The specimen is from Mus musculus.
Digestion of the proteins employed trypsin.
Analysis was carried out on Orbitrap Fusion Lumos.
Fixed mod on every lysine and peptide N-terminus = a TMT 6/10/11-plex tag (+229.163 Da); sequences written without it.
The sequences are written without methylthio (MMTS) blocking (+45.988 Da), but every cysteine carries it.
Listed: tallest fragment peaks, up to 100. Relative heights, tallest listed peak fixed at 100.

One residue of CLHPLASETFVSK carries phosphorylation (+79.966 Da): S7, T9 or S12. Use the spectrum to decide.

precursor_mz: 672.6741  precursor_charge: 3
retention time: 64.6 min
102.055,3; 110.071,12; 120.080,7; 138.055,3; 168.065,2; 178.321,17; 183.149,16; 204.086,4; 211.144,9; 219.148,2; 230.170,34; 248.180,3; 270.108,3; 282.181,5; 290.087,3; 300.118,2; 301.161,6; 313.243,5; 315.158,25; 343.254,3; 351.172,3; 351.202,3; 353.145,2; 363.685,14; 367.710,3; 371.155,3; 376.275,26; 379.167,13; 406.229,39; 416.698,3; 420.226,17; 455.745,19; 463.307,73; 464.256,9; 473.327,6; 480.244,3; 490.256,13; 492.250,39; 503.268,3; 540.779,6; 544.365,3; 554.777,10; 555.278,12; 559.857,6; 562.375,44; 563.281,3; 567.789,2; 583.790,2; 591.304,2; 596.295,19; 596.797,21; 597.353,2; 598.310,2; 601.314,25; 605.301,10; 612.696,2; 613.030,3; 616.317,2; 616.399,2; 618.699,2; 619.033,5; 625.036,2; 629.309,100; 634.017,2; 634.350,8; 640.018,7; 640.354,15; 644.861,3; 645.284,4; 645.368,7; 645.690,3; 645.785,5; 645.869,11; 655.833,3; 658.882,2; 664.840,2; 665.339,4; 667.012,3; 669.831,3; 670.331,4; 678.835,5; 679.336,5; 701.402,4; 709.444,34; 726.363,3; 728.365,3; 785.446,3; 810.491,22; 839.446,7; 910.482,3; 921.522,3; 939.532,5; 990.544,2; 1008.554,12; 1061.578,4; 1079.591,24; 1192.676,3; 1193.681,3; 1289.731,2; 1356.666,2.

Placement on S7 fits y(5) at 810.491 and y(6) at 939.532; placement on T9 does not. Supporting ion data: y(2) at 463.307, y(3) at 562.375 and y(4) at 709.444. Fit: S7, not S12. The modification lies on S7, hence CLHPLAS[Phospho]ETFVSK.

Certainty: 99%
Assigned peaks: 102.06 = E immonium | 110.07 = H immonium | 120.08 = F immonium | 183.15 = int. PL-CO | 211.14 = int. PL | 230.17 = tag ion | 282.18 = int. PLA | 315.16 = b(3)^2 | 351.17 = a(1) | 363.69 = b(4)^2 | 376.28 = y(1) | 379.17 = b(1) | 420.23 = b(5)^2 | 455.75 = b(6)^2 | 463.31 = y(2) | 464.26 = a(2) | 490.26 = b(7)-H3PO4^2 | 492.25 = b(2) | 544.37 = y(3)-H2O | 554.78 = b(8)-H3PO4^2 | 555.28 = b(8)-H3PO4^2 isotope | 562.38 = y(3) | 601.31 = a(3) | 605.30 = b(9)-H3PO4^2 | 629.31 = b(3) | 640.02 = precursor-H3PO4^3 | 640.35 = precursor-H3PO4^3 isotope | 645.28 = b(9)-H2O^2 | 645.37 = y(10)-H3PO4^2 | 645.79 = b(9)-H2O^2 isotope | 678.84 = b(10)-H3PO4^2 | 679.34 = b(10)-H3PO4^2 isotope | 709.44 = y(4) | 726.36 = b(4) | 728.37 = b(11)-H3PO4^2 | 810.49 = y(5) | 839.45 = b(5) | 910.48 = b(6) | 921.52 = y(6)-H2O | 939.53 = y(6) | 1008.55 = y(7)-H3PO4 | 1079.59 = y(8)-H3PO4 | 1192.68 = y(9)-H3PO4 | 1193.68 = y(9)-H3PO4 isotope | 1289.73 = y(10)-H3PO4 | 1356.67 = b(10)-H3PO4